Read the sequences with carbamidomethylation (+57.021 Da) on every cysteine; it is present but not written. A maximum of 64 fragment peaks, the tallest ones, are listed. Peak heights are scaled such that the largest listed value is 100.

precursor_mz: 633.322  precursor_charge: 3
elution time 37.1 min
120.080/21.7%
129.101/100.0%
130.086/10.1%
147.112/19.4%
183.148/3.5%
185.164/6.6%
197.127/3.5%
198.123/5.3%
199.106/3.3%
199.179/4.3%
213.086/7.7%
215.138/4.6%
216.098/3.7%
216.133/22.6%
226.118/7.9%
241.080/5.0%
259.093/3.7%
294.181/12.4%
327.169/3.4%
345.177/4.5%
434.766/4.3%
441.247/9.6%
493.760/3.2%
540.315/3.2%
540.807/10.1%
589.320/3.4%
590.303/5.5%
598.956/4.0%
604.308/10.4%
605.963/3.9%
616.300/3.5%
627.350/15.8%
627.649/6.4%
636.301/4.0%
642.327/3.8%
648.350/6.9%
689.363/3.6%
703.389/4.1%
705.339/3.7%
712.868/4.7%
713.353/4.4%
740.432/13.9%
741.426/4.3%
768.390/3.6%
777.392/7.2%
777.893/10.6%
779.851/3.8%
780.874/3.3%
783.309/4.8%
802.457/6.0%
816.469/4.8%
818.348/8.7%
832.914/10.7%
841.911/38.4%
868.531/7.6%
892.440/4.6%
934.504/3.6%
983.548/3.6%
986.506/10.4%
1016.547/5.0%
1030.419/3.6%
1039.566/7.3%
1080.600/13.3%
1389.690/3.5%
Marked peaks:
147.112  y1
294.181  y2
441.247  y3
540.315  y4
627.350  y5
740.432  y6
868.531  y7
434.766  y7++
983.548  y8
1080.600  y9
540.807  y9++
648.350  y11++
712.868  y12++
777.392  y13++
841.911  y14++
604.308  y15+++
216.133  b2
345.177  b3
818.348  b7
1030.419  b9
636.301  b11++
129.101  y1-H2O
130.086  y1-NH3
589.320  y10-NH3++
768.390  y13-H2O++
832.914  y14-H2O++
198.123  b2-H2O
199.106  b2-NH3
327.169  b3-H2O
627.649  precursor-NH3+++
213.086  int. PD
216.098  int. TN
241.080  int. EE-H2O
259.093  int. EE
120.080  imm. F
777.893  y13++ 13C
Likeliest peptide: SKEEETNPDKISVFFK
Reliability: 99%
PTMs: none
Theoretical neutral mass: 1896.9469 Da
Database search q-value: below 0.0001
Stretches of unproven order: T6-N7

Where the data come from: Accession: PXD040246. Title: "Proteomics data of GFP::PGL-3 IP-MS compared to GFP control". Sample origin: Caenorhabditis elegans. Sample conditions: material: embryos; treatment: heat stress (26 °C); extract: GFP-Trap immunoprecipitation. The proteins had been digested by trypsin. Acquired on Orbitrap Exploris 480 with HCD.